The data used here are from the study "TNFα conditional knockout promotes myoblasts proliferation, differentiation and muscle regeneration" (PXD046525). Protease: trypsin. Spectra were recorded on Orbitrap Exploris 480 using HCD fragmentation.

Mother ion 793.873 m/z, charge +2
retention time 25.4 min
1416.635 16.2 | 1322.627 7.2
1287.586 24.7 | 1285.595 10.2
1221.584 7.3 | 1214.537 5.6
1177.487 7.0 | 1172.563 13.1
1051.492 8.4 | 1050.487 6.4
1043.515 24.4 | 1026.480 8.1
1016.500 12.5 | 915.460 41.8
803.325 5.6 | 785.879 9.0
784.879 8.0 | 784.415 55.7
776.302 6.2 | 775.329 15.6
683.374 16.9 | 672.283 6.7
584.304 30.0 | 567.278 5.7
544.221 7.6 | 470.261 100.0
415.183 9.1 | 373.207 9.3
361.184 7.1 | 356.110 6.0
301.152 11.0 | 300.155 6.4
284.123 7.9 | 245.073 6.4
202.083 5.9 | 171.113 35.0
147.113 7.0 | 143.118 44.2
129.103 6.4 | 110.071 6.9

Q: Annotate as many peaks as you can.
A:
  147.113 y1
  373.207 y3
  470.261 y4
  584.304 y5
  683.374 y6
  784.415 y7
  915.460 y8
  1043.515 y9
  1172.563 y10
  1287.586 y11
  1416.635 y12
  171.113 b2
  300.155 b3
  415.183 b4
  544.221 b5
  672.283 b6
  803.325 b7
  1214.537 b11
  129.103 y1-H2O
  567.278 y5-NH3
  143.118 a2
  775.329 a7

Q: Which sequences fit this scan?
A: AVEDEQMTVNPPEK, 0.99

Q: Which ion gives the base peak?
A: Peak m/z 470.261 -> y4: the last 4 residues (PPEK), charge 1+.